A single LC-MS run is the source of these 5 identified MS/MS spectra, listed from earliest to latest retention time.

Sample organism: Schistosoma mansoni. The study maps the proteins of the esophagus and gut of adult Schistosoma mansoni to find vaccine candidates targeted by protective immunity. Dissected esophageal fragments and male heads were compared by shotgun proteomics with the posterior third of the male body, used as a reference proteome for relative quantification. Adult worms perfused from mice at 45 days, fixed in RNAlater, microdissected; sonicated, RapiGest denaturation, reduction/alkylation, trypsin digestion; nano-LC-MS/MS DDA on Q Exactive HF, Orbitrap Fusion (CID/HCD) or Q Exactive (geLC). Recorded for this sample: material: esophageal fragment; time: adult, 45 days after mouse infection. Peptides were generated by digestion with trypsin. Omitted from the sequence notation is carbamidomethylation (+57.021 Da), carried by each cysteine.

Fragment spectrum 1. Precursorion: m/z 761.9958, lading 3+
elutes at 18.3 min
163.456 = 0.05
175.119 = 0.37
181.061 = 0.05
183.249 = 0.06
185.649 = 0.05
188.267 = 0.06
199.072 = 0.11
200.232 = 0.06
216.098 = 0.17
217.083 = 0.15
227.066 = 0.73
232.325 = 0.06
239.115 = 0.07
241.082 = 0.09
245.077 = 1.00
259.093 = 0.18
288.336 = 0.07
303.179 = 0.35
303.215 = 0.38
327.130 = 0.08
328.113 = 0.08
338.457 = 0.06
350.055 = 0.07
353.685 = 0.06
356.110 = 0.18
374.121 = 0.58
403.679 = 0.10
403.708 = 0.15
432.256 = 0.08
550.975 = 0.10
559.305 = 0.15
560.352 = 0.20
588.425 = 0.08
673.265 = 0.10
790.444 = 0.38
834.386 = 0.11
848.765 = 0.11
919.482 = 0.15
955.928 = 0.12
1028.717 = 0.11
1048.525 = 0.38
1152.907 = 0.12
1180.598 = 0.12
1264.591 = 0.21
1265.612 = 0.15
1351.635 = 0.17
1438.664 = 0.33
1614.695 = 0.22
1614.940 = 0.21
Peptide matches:
- [+42.0106]-SDEESQQSSSEEETEKEKR: almost certain, 99%
Calculated mass: 2282.9622 Da
Precursor mass error: +1.5 ppm
Intensity explained: 65%
Cleavages seen: 12 of 18
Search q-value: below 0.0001
Organism: Schistosoma mansoni
Observed mass: 2282.966 Da
Identified fragments:
163.456 = 0.05 [?]
175.119 = 0.37 [y1]
181.061 = 0.05 [?]
183.249 = 0.06 [?]
185.649 = 0.05 [?]
188.267 = 0.06 [?]
199.072 = 0.11 [?]
200.232 = 0.06 [?]
216.098 = 0.17 [internal SQ]
217.083 = 0.15 [a2]
227.066 = 0.73 [b2-H2O]
232.325 = 0.06 [?]
239.115 = 0.07 [?]
241.082 = 0.09 [internal EE-H2O]
245.077 = 1.00 [b2]
259.093 = 0.18 [internal EE]
288.336 = 0.07 [?]
303.179 = 0.35 [?]
303.215 = 0.38 [y2]
327.130 = 0.08 [?]
328.113 = 0.08 [?]
338.457 = 0.06 [?]
350.055 = 0.07 [?]
353.685 = 0.06 [?]
356.110 = 0.18 [b3-H2O]
374.121 = 0.58 [b3]
403.679 = 0.10 [?]
403.708 = 0.15 [?]
432.256 = 0.08 [y3]
550.975 = 0.10 [?]
559.305 = 0.15 [?]
560.352 = 0.20 [y4]
588.425 = 0.08 [?]
673.265 = 0.10 [?]
790.444 = 0.38 [y6]
834.386 = 0.11 [?]
848.765 = 0.11 [?]
919.482 = 0.15 [y7]
955.928 = 0.12 [y16^2]
1028.717 = 0.11 [?]
1048.525 = 0.38 [y8]
1152.907 = 0.12 [?]
1180.598 = 0.12 [?]
1264.591 = 0.21 [y10]
1265.612 = 0.15 [?]
1351.635 = 0.17 [y11]
1438.664 = 0.33 [y12]
1614.695 = 0.22 [?]
1614.940 = 0.21 [?]

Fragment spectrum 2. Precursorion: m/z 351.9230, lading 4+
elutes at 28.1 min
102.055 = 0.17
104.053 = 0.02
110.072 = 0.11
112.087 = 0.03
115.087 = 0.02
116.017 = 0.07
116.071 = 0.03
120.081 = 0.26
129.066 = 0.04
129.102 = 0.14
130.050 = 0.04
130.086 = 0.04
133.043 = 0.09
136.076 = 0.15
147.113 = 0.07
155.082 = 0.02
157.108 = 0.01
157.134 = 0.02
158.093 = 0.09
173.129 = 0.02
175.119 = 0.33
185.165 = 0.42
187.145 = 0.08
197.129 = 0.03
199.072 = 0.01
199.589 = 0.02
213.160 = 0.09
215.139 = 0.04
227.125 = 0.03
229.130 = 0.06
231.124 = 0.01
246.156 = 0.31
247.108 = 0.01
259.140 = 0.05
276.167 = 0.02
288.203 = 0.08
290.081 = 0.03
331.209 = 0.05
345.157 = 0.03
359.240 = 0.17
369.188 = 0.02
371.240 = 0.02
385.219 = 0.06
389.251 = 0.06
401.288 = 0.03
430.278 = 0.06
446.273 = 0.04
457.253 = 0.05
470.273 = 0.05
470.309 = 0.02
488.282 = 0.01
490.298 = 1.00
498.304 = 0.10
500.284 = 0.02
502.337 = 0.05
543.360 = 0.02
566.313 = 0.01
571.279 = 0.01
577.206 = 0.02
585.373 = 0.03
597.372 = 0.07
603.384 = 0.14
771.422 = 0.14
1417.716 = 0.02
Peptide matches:
- KHNTFECELAR: highly likely, 90%
Calculated mass: 1403.6616 Da
Precursor mass error: +0.9 ppm
Intensity explained: 32%
Cleavages seen: 4 of 10
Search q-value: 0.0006
Organism: Schistosoma mansoni
Observed mass: 1403.663 Da
Identified fragments:
102.055 = 0.17 [E immonium]
104.053 = 0.02 [?]
110.072 = 0.11 [H immonium]
112.087 = 0.03 [R-NH3 immonium]
115.087 = 0.02 [?]
116.017 = 0.07 [?]
116.071 = 0.03 [?]
120.081 = 0.26 [F immonium]
129.066 = 0.04 [?]
129.102 = 0.14 [?]
130.050 = 0.04 [?]
130.086 = 0.04 [?]
133.043 = 0.09 [C(cam) immonium]
136.076 = 0.15 [?]
147.113 = 0.07 [?]
155.082 = 0.02 [?]
157.108 = 0.01 [y1-H2O]
157.134 = 0.02 [?]
158.093 = 0.09 [y1-NH3]
173.129 = 0.02 [?]
175.119 = 0.33 [y1]
185.165 = 0.42 [?]
187.145 = 0.08 [?]
197.129 = 0.03 [?]
199.072 = 0.01 [?]
199.589 = 0.02 [?]
213.160 = 0.09 [?]
215.139 = 0.04 [?]
227.125 = 0.03 [?]
229.130 = 0.06 [y2-NH3]
231.124 = 0.01 [?]
246.156 = 0.31 [y2]
247.108 = 0.01 [?]
259.140 = 0.05 [?]
276.167 = 0.02 [?]
288.203 = 0.08 [?]
290.081 = 0.03 [?]
331.209 = 0.05 [?]
345.157 = 0.03 [?]
359.240 = 0.17 [y3]
369.188 = 0.02 [?]
371.240 = 0.02 [?]
385.219 = 0.06 [?]
389.251 = 0.06 [?]
401.288 = 0.03 [?]
430.278 = 0.06 [?]
446.273 = 0.04 [?]
457.253 = 0.05 [?]
470.273 = 0.05 [y4-H2O]
470.309 = 0.02 [?]
488.282 = 0.01 [y4]
490.298 = 1.00 [?]
498.304 = 0.10 [?]
500.284 = 0.02 [?]
502.337 = 0.05 [?]
543.360 = 0.02 [?]
566.313 = 0.01 [?]
571.279 = 0.01 [?]
577.206 = 0.02 [?]
585.373 = 0.03 [?]
597.372 = 0.07 [?]
603.384 = 0.14 [?]
771.422 = 0.14 [?]
1417.716 = 0.02 [?]
Apparently also in the isolation window: LRDLVAPNR/3 at m/z 351.88, with b3 at 385.219 | y4 at 457.253 | b4 at 498.304 | b5 at 597.372

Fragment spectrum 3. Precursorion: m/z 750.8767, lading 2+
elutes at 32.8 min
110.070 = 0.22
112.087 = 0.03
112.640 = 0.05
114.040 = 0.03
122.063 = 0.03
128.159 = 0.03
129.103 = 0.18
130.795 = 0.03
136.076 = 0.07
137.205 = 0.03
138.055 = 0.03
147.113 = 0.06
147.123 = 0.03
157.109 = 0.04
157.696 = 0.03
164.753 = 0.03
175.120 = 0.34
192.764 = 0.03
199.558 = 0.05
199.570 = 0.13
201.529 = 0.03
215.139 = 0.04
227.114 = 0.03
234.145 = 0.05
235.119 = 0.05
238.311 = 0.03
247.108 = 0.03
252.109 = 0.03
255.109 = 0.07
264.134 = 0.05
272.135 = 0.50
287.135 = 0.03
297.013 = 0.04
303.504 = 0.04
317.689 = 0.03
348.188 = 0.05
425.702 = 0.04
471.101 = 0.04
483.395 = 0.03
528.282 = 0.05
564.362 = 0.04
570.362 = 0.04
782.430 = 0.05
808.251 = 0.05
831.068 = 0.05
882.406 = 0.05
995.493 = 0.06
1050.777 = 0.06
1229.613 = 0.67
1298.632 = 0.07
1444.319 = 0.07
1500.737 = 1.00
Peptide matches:
- RDPHLACIAYER: highly likely, 90%
Calculated mass: 1499.7303 Da
Precursor mass error: +5.7 ppm
Intensity explained: 64%
Cleavages seen: 5 of 11
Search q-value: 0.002
Organism: Schistosoma mansoni
Observed mass: 1499.739 Da
Identified fragments:
110.070 = 0.22 [H immonium]
112.087 = 0.03 [R-NH3 immonium]
112.640 = 0.05 [?]
114.040 = 0.03 [?]
122.063 = 0.03 [?]
128.159 = 0.03 [?]
129.103 = 0.18 [?]
130.795 = 0.03 [?]
136.076 = 0.07 [Y immonium]
137.205 = 0.03 [?]
138.055 = 0.03 [?]
147.113 = 0.06 [?]
147.123 = 0.03 [?]
157.109 = 0.04 [y1-H2O]
157.696 = 0.03 [?]
164.753 = 0.03 [?]
175.120 = 0.34 [y1]
192.764 = 0.03 [?]
199.558 = 0.05 [?]
199.570 = 0.13 [?]
201.529 = 0.03 [?]
215.139 = 0.04 [?]
227.114 = 0.03 [?]
234.145 = 0.05 [?]
235.119 = 0.05 [internal PH]
238.311 = 0.03 [?]
247.108 = 0.03 [?]
252.109 = 0.03 [?]
255.109 = 0.07 [b2-NH3]
264.134 = 0.05 [?]
272.135 = 0.50 [b2]
287.135 = 0.03 [y2-NH3]
297.013 = 0.04 [?]
303.504 = 0.04 [?]
317.689 = 0.03 [?]
348.188 = 0.05 [?]
425.702 = 0.04 [b7^2]
471.101 = 0.04 [?]
483.395 = 0.03 [?]
528.282 = 0.05 [?]
564.362 = 0.04 [?]
570.362 = 0.04 [?]
782.430 = 0.05 [?]
808.251 = 0.05 [?]
831.068 = 0.05 [?]
882.406 = 0.05 [y7]
995.493 = 0.06 [y8]
1050.777 = 0.06 [?]
1229.613 = 0.67 [y10]
1298.632 = 0.07 [?]
1444.319 = 0.07 [?]
1500.737 = 1.00 [prec]

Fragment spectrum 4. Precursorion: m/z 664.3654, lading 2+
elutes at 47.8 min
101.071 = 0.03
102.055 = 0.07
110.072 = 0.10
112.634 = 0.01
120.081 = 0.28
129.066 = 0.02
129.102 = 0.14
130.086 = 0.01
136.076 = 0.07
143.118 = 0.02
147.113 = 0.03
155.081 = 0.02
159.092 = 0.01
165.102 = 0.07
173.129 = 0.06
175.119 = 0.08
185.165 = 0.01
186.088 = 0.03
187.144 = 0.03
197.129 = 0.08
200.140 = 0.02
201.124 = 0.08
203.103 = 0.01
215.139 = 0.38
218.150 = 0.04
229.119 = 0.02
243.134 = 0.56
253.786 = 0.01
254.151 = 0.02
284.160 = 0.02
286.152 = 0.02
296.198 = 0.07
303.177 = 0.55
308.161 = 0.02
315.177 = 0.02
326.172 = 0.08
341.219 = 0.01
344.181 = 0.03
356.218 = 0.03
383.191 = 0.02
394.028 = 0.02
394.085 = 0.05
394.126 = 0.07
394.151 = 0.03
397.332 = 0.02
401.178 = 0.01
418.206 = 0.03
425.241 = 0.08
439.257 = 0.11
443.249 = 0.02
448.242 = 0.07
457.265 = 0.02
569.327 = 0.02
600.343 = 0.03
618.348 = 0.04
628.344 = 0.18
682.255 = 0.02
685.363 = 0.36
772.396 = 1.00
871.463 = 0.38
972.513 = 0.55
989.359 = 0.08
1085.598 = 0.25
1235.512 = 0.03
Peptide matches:
- LEITVSGPIDQR: almost certain, 99%
Calculated mass: 1326.7143 Da
Precursor mass error: +1.4 ppm
Intensity explained: 74%
Cleavages seen: 9 of 11
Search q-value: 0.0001
Organism: Schistosoma mansoni
Observed mass: 1326.716 Da
Identified fragments:
101.071 = 0.03 [Q immonium]
102.055 = 0.07 [E immonium]
110.072 = 0.10 [?]
112.634 = 0.01 [?]
120.081 = 0.28 [?]
129.066 = 0.02 [?]
129.102 = 0.14 [?]
130.086 = 0.01 [?]
136.076 = 0.07 [?]
143.118 = 0.02 [?]
147.113 = 0.03 [?]
155.081 = 0.02 [internal GP]
159.092 = 0.01 [?]
165.102 = 0.07 [?]
173.129 = 0.06 [internal TV-CO]
175.119 = 0.08 [y1]
185.165 = 0.01 [?]
186.088 = 0.03 [?]
187.144 = 0.03 [?]
197.129 = 0.08 [?]
200.140 = 0.02 [?]
201.124 = 0.08 [internal TV]
203.103 = 0.01 [?]
215.139 = 0.38 [a2]
218.150 = 0.04 [?]
229.119 = 0.02 [internal ID]
243.134 = 0.56 [b2]
253.786 = 0.01 [?]
254.151 = 0.02 [?]
284.160 = 0.02 [?]
286.152 = 0.02 [y2-NH3]
296.198 = 0.07 [?]
303.177 = 0.55 [y2]
308.161 = 0.02 [?]
315.177 = 0.02 [?]
326.172 = 0.08 [internal PID]
341.219 = 0.01 [?]
344.181 = 0.03 [internal EIT]
356.218 = 0.03 [b3]
383.191 = 0.02 [internal GPID]
394.028 = 0.02 [?]
394.085 = 0.05 [?]
394.126 = 0.07 [?]
394.151 = 0.03 [?]
397.332 = 0.02 [?]
401.178 = 0.01 [y3-NH3]
418.206 = 0.03 [y3]
425.241 = 0.08 [?]
439.257 = 0.11 [b4-H2O]
443.249 = 0.02 [internal EITV]
448.242 = 0.07 [?]
457.265 = 0.02 [b4]
569.327 = 0.02 [?]
600.343 = 0.03 [?]
618.348 = 0.04 [?]
628.344 = 0.18 [y5]
682.255 = 0.02 [?]
685.363 = 0.36 [y6]
772.396 = 1.00 [y7]
871.463 = 0.38 [y8]
972.513 = 0.55 [y9]
989.359 = 0.08 [?]
1085.598 = 0.25 [y10]
1235.512 = 0.03 [?]

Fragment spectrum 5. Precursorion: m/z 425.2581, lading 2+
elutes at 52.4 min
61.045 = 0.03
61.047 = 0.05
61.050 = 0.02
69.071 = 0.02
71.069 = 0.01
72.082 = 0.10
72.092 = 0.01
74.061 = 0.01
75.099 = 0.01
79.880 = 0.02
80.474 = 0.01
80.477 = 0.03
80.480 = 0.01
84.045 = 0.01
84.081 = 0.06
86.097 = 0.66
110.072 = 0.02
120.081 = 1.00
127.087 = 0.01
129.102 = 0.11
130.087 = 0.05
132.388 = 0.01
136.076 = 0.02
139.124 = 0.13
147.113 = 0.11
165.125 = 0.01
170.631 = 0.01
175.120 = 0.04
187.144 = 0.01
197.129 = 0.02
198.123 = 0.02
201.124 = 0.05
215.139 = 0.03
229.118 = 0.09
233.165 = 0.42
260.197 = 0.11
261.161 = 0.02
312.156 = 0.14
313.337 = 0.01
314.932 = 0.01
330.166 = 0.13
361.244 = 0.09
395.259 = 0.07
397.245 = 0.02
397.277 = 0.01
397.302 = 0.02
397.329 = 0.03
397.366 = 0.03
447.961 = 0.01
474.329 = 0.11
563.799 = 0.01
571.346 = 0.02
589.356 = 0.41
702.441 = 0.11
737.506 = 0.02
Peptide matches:
- FIDLTLK: almost certain, 99%
Calculated mass: 848.5008 Da
Precursor mass error: +1.0 ppm
Intensity explained: 82%
Cleavages seen: 6 of 6
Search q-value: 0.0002
Observed mass: 848.502 Da
Identified fragments:
61.045 = 0.03 [?]
61.047 = 0.05 [?]
61.050 = 0.02 [?]
69.071 = 0.02 [?]
71.069 = 0.01 [?]
72.082 = 0.10 [?]
72.092 = 0.01 [?]
74.061 = 0.01 [T immonium]
75.099 = 0.01 [?]
79.880 = 0.02 [?]
80.474 = 0.01 [?]
80.477 = 0.03 [?]
80.480 = 0.01 [?]
84.045 = 0.01 [?]
84.081 = 0.06 [K-NH3 immonium]
86.097 = 0.66 [L/I immonium]
110.072 = 0.02 [?]
120.081 = 1.00 [F immonium]
127.087 = 0.01 [?]
129.102 = 0.11 [y1-H2O]
130.087 = 0.05 [y1-NH3]
132.388 = 0.01 [?]
136.076 = 0.02 [?]
139.124 = 0.13 [?]
147.113 = 0.11 [y1]
165.125 = 0.01 [?]
170.631 = 0.01 [?]
175.120 = 0.04 [?]
187.144 = 0.01 [internal LT-CO]
197.129 = 0.02 [internal LT-H2O]
198.123 = 0.02 [?]
201.124 = 0.05 [internal ID-CO]
215.139 = 0.03 [internal LT]
229.118 = 0.09 [internal ID]
233.165 = 0.42 [a2]
260.197 = 0.11 [y2]
261.161 = 0.02 [b2]
312.156 = 0.14 [internal DLT-H2O]
313.337 = 0.01 [?]
314.932 = 0.01 [?]
330.166 = 0.13 [internal DLT]
361.244 = 0.09 [y3]
395.259 = 0.07 [?]
397.245 = 0.02 [?]
397.277 = 0.01 [?]
397.302 = 0.02 [?]
397.329 = 0.03 [?]
397.366 = 0.03 [?]
447.961 = 0.01 [?]
474.329 = 0.11 [y4]
563.799 = 0.01 [?]
571.346 = 0.02 [y5-H2O]
589.356 = 0.41 [y5]
702.441 = 0.11 [y6]
737.506 = 0.02 [?]